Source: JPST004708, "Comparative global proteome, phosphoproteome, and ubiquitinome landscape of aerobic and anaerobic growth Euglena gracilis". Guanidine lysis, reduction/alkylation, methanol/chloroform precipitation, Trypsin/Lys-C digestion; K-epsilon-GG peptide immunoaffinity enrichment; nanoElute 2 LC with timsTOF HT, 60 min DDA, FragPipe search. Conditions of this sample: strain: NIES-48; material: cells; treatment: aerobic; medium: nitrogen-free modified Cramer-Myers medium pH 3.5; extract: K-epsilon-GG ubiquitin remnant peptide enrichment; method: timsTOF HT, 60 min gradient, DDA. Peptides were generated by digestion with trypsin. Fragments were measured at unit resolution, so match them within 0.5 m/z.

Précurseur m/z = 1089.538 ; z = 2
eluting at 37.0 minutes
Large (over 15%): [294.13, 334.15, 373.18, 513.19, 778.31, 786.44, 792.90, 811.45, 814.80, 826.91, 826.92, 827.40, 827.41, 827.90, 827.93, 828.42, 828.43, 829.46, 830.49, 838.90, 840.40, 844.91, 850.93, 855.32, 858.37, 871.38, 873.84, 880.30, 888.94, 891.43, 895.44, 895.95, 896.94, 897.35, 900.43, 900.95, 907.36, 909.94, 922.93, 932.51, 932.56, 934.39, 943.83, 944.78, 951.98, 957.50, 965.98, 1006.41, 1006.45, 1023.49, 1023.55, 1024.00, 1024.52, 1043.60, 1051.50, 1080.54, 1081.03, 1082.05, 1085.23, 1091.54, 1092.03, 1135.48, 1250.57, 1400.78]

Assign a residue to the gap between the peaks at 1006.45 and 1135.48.
The gap is 129.03, which matches glutamate (E), residue mass 129.04.

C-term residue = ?
Asparagine [N].

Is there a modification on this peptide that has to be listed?
Yes: a diglycine remnant of ubiquitin on K5.

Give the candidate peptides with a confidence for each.
TLTGK(gg)TITLEVESNDTIDN [high, 99%]

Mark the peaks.
ion	m/z
b4	373.18
y7	778.31
b7-H2O	811.45
b7	829.46
y8	907.36
y9	1006.45
b9	1043.60
parent-H2O^2	1080.54
y10	1135.48
b12	1400.78